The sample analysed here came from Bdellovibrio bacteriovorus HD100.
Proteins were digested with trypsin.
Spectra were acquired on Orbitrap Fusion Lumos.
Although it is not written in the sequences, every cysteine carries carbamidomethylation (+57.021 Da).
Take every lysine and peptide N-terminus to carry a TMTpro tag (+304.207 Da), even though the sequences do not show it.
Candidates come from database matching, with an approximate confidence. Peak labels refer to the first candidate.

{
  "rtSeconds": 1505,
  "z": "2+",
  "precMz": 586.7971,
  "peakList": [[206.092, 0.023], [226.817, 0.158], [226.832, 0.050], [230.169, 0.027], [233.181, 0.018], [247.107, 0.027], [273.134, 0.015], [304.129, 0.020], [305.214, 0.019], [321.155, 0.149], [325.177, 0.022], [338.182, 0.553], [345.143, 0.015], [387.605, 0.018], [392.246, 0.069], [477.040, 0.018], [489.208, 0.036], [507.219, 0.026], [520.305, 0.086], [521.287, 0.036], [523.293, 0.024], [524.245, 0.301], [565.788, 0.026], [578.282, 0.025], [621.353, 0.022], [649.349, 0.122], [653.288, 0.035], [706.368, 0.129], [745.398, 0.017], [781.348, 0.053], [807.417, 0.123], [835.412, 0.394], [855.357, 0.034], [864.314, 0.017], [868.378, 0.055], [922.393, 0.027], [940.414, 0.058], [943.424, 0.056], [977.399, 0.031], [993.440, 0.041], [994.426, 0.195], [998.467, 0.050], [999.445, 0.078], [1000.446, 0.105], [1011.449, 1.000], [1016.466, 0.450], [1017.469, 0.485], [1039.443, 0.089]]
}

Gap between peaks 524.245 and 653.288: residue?
The gap amounts to 129.043; the matching residue is glutamate (E) at residue mass 129.043.

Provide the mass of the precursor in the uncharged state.
Multiplying (m/z − 1.00728) by 2 gives a neutral mass of 1171.580 Da.

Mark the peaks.
y2 338.182, y4 524.245, y5 653.288, y6 781.348, b1 392.246, b2 520.305, b3 649.349, b4 706.368, b5 835.412, b6 998.467, y2-NH3 321.155, y4-NH3 507.219, a3 621.353, a5 807.417, precursor-NH3++ 578.282, cleaved tag 305.214

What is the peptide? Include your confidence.
- SQEGEYR, 99%

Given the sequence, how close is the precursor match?
Calculated m/z 586.7970 implies an error of +0.2 ppm.